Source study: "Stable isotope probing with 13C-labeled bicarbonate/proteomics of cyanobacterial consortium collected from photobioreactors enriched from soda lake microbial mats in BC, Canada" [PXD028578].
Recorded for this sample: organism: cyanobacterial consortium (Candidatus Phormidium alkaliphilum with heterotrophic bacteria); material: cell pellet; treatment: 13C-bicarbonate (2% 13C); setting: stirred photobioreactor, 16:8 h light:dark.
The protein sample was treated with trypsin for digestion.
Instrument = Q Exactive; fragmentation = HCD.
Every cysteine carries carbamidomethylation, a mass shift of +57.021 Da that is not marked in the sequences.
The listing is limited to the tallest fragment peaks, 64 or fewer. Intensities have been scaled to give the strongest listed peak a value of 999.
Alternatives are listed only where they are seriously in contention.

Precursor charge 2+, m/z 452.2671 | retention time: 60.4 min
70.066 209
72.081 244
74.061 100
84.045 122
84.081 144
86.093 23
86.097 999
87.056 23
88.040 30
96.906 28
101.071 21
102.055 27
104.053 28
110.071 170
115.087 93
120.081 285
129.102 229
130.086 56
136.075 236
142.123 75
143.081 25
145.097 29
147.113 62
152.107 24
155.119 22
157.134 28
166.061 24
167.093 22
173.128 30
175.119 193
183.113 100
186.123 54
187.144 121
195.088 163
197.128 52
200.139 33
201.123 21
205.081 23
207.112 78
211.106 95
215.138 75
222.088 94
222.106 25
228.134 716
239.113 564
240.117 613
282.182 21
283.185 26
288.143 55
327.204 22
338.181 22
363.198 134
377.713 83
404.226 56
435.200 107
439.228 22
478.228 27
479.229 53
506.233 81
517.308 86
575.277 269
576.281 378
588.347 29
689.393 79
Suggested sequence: LTTALQTR
Estimated confidence: 0.98
Other contenders: none found
Chemical formula: C38H70N12O13
Monoisotopic mass: 902.5185 Da
Share of listed intensity explained: 24%
Bond coverage: 5 of 7
Precursor neutral mass: 902.520 Da
Stretches of unproven order: L1-T2, Q6-T7
Interpreted peaks: 175.119 y1, 404.226 y3, 517.308 y4, 588.347 y5, 689.393 y6, 215.138 b2, 197.128 b2-H2O, 187.144 a2, 74.061 T immonium, 84.045 Q-NH3 immonium, 86.097 L/I immonium, 101.071 Q immonium